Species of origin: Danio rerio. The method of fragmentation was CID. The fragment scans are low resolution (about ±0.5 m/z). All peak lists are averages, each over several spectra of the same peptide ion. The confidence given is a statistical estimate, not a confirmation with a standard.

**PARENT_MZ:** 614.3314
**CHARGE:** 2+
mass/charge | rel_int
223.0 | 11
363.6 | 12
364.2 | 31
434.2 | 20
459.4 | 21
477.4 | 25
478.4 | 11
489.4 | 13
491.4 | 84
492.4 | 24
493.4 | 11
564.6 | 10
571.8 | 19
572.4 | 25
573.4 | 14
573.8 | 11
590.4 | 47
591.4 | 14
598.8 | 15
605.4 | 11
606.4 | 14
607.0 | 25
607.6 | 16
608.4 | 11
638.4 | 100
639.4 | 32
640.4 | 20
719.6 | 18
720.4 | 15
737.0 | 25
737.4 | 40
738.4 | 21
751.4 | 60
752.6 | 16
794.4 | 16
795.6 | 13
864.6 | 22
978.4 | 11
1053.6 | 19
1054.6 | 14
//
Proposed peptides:
#1 SYLLLFGC[Carbamidomethyl]VR	0.99
Modifications: carbamidomethylation on C8
Molecular formula: C57H90N14O14S
Calculated mass: 1226.6482 Da
Intensity explained: 72%
Bonds covered: 7 of 9
Residues the ladder does not order: S1-Y2, C8-V9
Peaks accounted for: 434.2: y3 | 491.4: y4 | 638.4: y5 | 751.4: y6 | 864.6: y7 | 489.4: y8++ | 364.2: b3 | 477.4: b4 | 590.4: b5 | 737.4: b6 | 794.4: b7 | 1053.6: b9 | 459.4: b4-H2O | 572.4: b5-H2O | 223.0: a2 | 605.4: parent-H2O++ | 478.4: b4 isotope | 492.4: y4 isotope | 591.4: b5 isotope | 639.4: y5 isotope | 738.4: b6 isotope | 752.6: y6 isotope | 1054.6: b9 isotope